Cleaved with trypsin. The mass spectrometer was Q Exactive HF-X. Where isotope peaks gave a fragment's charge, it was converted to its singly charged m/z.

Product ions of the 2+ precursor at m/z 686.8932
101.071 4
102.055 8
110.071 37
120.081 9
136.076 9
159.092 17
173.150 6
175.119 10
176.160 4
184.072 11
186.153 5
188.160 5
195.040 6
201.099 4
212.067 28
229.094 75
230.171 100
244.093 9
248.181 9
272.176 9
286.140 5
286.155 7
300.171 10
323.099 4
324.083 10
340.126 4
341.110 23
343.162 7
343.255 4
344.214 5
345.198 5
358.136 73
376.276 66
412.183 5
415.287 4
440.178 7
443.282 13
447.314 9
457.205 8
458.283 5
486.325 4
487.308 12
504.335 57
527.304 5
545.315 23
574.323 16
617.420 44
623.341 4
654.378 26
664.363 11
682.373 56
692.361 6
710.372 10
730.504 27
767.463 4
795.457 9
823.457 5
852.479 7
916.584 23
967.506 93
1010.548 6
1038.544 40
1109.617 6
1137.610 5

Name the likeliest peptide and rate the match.
1. NNEVWLIQK[TMT6plex]: 0.99

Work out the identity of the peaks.
376.276: y1, 504.335: y2, 617.420: y3, 730.504: y4, 916.584: y5, 229.094: b2, 358.136: b3, 457.205: b4, 486.325: y2-H2O, 487.308: y2-NH3, 212.067: b2-NH3, 340.126: b3-H2O, 341.110: b3-NH3, 440.178: b4-NH3, 201.099: a2, 244.093: int(NE), 272.176: int(WL-CO), 286.155: int(VW), 300.171: int(WL), 343.162: int(NEV), 101.071: imm Q, 102.055: imm E, 159.092: imm W, 230.171: tag ion

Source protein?
Heme-binding protein 2 (HEBP2, Q9Y5Z4), residues 189 to 197.

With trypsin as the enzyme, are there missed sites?
No, none.

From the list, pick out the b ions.
b2, b3 and b4.